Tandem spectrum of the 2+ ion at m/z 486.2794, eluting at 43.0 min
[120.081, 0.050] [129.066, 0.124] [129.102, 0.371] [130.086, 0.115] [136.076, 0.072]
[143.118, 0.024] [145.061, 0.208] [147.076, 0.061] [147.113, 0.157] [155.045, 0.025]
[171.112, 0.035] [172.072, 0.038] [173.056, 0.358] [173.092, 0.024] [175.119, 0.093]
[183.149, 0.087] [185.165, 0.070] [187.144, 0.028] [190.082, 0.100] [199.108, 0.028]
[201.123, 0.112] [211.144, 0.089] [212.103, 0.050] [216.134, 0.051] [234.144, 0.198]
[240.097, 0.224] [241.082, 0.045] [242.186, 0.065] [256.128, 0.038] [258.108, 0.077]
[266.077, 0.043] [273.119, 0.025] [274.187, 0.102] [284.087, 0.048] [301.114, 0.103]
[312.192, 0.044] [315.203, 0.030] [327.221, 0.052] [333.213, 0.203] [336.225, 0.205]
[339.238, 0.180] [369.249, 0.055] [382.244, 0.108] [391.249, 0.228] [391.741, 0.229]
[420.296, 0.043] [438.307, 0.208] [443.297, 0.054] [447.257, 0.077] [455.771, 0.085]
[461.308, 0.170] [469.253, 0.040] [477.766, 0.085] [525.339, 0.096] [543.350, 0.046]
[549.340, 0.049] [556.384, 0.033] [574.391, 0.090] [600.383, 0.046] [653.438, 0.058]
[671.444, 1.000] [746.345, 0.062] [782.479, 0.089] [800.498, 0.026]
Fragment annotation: 147.11 (y1 +K); 234.14 (y2 +S); 333.21 (y3 +V); 461.31 (y4 +K); 574.39 (y5 +L); 671.44 (y6 +P); 336.23 (y6(2+)); 173.06 (b1 +[Carbamyl]-E); 301.11 (b2 +Q); 129.10 (y1-18); 130.09 (y1-17); 216.13 (y2-18); 315.20 (y3-18); 443.30 (y4-18); 556.38 (y5-18); 653.44 (y6-18); 327.22 (y6-18(2+)); 782.48 (y7-17); 391.25 (y7-18(2+)); 391.74 (y7-17(2+)); 284.09 (b2-17); 145.06 (a1); 273.12 (a2); 477.77 (prec-17(2+)); 183.15 (int. PL-28); 211.14 (int. PL); 242.19 (int. LK); 339.24 (int. PLK); 438.31 (int. PLKV); 525.34 (int. PLKVS)
Best match: [Carbamyl]-EQPLKVSK
Confidence: 90%
Molecular formula: C42H74N12O14; Theoretical neutral mass: 970.5447 Da; Mass error: -0.5 ppm; Backbone bonds with an ion: 7 of 7; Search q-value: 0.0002; Residues the ladder does not order: none

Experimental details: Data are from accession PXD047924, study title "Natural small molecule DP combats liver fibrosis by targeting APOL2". Species of origin: Homo sapiens. Sample details: strain: LX-2; material: hepatic stellate cells (live-cell labeling); comparison: 20 µM DP-PT probe versus 20 µM DP-PT probe plus 100 µM DP. Enzyme: trypsin. Run on Q Exactive, fragmented with HCD.